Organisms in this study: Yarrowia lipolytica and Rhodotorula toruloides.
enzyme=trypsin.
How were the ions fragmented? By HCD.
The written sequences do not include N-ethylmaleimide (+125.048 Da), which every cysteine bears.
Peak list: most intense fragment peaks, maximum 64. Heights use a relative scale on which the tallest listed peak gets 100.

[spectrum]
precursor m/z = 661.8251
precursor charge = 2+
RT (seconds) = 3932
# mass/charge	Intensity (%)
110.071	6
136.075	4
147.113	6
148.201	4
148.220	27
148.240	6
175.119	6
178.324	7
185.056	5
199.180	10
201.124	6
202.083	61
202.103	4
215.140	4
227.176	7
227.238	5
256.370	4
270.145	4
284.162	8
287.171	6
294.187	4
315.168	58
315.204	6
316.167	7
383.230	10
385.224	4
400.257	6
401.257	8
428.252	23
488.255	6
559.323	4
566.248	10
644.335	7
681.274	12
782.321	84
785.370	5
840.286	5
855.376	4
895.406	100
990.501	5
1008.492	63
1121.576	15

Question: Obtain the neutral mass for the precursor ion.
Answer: Take the m/z, subtract 1.00728, multiply what remains by 2, and you get 1321.636 Da.

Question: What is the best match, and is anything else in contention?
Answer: SNLLITDEMMR
Match confidence: confident, 99%
Close rivals: none

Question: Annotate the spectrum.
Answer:
175.119,y1
566.248,y4
681.274,y5
782.321,y6
895.406,y7
1008.492,y8
1121.576,y9
202.083,b2
315.168,b3
428.252,b4
185.056,b2-NH3
287.171,a3
400.257,a4
199.180,LL-CO internal
215.140,IT internal
227.176,LL internal

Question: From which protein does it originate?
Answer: T-complex protein 1 subunit zeta (AAT19DRAFT_10046, A0A2T0A1R3, Rhodotorula toruloides), residues 542 to 552 (other genes whose proteins hold it: 3).

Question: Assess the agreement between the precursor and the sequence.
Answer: With a calculated m/z of 661.8258, the error comes to -1.0 ppm.

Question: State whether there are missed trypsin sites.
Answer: No site was missed.